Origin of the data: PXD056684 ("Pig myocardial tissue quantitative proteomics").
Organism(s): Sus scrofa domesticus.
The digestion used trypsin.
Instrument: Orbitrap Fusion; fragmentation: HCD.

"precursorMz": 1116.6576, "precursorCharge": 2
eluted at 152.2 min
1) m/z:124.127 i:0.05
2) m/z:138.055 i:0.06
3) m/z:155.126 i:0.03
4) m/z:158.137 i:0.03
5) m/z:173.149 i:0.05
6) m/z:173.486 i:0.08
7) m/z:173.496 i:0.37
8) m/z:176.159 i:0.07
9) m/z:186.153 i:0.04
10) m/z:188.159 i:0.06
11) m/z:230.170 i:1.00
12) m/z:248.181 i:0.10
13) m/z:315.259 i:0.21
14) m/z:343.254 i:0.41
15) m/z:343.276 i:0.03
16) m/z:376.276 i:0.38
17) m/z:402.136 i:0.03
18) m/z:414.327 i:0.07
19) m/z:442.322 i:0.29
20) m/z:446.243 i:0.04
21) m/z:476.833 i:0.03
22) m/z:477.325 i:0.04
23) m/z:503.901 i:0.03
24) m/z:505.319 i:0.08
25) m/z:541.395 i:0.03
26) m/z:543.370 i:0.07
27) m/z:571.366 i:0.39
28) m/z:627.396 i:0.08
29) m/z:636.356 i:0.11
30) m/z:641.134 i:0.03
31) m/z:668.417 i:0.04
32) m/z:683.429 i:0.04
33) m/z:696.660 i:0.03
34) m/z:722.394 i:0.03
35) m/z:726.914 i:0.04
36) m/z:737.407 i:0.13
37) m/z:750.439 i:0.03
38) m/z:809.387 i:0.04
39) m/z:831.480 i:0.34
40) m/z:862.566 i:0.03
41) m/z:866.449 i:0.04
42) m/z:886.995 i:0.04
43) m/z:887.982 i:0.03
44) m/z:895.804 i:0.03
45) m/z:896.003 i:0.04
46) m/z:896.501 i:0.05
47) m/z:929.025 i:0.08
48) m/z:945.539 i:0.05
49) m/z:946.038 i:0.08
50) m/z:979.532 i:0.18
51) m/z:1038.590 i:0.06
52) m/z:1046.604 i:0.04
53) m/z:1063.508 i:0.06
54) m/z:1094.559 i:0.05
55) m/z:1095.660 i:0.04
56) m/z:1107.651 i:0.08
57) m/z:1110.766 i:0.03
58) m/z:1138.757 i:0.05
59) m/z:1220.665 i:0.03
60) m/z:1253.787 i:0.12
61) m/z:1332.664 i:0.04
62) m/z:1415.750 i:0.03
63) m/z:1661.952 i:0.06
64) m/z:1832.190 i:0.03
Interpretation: (tmt)-IVEPLK(tmt)DIETMEK(tmt)
Confidence in the match: 99%
Calculated monoisotopic mass: 2231.3055 Da
Share of listed intensity explained: 72%
Neutral mass: 2231.301 Da
Order not shown by the fragments: L5-K6
Fragment ions: 230.170 is whole tag, 315.259 is a_1, 343.254 is b_1, 376.276 is y_1, 414.327 is a_2, 442.322 is b_2, 505.319 is y_2, 543.370 is a_3, 571.366 is b_3, 627.396 is b_7^2, 636.356 is y_3, 668.417 is b_4, 683.429 is internal-PLK(tmt)D, 737.407 is y_4, 831.480 is y_10^2, 866.449 is y_5, 886.995 is y_11-H2O^2, 896.003 is y_11^2, 896.501 is y_11^2 iso1, 929.025 is b_12^2, 945.539 is y_12^2, 946.038 is y_12^2 iso1, 979.532 is y_6, 1094.559 is y_7, 1107.651 is precursor-H2O^2, 1110.766 is a_6, 1138.757 is b_6, 1253.787 is b_7, 1661.952 is y_10